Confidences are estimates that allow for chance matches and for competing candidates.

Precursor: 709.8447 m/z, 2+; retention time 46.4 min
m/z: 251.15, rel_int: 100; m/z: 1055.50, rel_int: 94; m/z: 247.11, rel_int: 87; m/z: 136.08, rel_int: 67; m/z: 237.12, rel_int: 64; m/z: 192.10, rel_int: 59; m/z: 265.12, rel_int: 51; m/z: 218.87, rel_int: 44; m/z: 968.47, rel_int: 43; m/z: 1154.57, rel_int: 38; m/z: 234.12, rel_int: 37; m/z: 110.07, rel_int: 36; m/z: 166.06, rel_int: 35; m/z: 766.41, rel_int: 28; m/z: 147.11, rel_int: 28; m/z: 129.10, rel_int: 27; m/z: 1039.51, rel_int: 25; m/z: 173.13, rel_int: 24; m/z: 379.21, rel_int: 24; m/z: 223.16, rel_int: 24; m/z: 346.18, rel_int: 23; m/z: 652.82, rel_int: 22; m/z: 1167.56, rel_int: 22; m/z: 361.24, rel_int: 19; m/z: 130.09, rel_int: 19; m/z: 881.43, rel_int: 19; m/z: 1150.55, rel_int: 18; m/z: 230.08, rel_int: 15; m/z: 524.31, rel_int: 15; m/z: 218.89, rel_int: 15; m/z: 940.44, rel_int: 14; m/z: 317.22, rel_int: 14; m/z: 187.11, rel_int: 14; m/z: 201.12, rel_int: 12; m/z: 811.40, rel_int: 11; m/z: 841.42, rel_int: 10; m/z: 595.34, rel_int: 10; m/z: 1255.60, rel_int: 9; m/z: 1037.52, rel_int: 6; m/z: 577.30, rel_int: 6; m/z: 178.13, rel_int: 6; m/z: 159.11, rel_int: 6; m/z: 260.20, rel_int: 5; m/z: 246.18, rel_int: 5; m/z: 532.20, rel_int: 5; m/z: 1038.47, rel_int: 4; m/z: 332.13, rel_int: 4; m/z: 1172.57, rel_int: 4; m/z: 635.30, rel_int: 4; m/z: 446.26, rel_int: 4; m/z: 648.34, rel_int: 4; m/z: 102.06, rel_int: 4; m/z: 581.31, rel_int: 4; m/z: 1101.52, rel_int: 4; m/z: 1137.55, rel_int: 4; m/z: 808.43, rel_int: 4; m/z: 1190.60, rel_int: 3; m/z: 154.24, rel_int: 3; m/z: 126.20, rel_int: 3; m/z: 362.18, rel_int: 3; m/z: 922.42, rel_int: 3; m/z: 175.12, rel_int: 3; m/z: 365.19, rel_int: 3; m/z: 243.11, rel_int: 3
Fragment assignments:
  147.11 y1 +K
  260.20 y2 +L
  361.24 y3 +T
  524.31 y4 +Y
  595.34 y5 +A
  766.41 y7 +GN
  881.43 y8 +D
  968.47 y9 +S
  1055.50 y10 +S
  1154.57 y11 +V
  1255.60 y12 +T
  265.12 b2 +YT
  129.10 y1-H2O
  130.09 y1-NH3
  1038.47 y10-NH3
  1137.55 y11-NH3
  247.11 b2-H2O
  346.18 b3-H2O
  237.12 a2
  159.11 int. VS-CO
  173.13 int. TV-CO
  187.11 int. VS
  201.12 int. TV
  243.11 int. GNA
  136.08 immonium Y
Proposed sequence: YTVSSDGNAYTLK
Reliability: almost certain
PTMs: none; Calculated mass: 1417.6725 Da; Precursor mass error: +1.6 ppm; Intensity explained: 54%; Bond coverage: 11 of 12; Stretches of unproven order: G7-N8

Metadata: Source organism: Drosophila melanogaster. Protease: trypsin. Mass spectrometer: Q Exactive HF. Fragmentation method: HCD.